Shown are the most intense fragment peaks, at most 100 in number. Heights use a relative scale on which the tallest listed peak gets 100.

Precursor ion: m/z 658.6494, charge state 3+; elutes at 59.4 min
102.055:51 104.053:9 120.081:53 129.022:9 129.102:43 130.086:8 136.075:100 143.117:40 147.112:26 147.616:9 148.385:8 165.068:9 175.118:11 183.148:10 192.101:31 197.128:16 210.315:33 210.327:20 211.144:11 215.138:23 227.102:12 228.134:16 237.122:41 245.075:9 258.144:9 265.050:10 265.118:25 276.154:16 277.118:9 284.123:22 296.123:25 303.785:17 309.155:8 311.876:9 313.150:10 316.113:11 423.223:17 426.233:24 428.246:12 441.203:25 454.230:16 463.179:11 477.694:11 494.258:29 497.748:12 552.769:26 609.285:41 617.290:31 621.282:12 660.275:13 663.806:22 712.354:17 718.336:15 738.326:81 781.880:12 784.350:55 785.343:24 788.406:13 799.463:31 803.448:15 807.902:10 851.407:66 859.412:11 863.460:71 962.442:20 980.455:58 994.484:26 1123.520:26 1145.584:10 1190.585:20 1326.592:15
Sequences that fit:
1) YTFKDEPLEIEDAFEK - high, 99%
Modifications: none
Molecular formula: C91H132N18O31
Monoisotopic mass: 1972.9306 Da
Precursor mass error: -2.1 ppm
Explained intensity: 56%
Bond coverage: 12 of 15
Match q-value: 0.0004
Measured neutral mass: 1972.926 Da
Stretches of unproven order: Y1-T2, K4-E6
Annotated peaks: 136.075 [imm(Y)]; 738.326 [y6]; 851.407 [y7]; 980.455 [y8]; 784.350 [b6]; 120.081 [imm(F)]; 102.055 [imm(E)]; 129.102 [y1-18]; 237.122 [a2]; 609.285 [y5]; 494.258 [y4]; 1123.520 [b9]; 147.112 [y1]; 994.484 [b8]; 441.203 [b7^2]; 265.118 [b2]; 962.442 [y8-18]; 1190.585 [y10]; 423.223 [y3]; 276.154 [y2]; 497.748 [b8^2]; 781.880 [y13^2]; 227.102 [int(EP)]; 316.113 [int(EDA)]; 463.179 [int(EDAF)]; 211.144 [int(PL)]; 183.148 [int(PL-28)]; 245.075 [int(DE)]; 277.118 [int(FE)]; 258.144 [y2-18]; 130.086 [y1-17]

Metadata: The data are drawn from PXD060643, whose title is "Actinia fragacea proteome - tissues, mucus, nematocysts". Material from Actinia fragacea was analysed. Recorded for this sample: extract: SDT buffer protein extract, trypsin digest. The peptides come from proteins digested with trypsin. Precursors were fragmented using HCD; instrument: Q Exactive HF.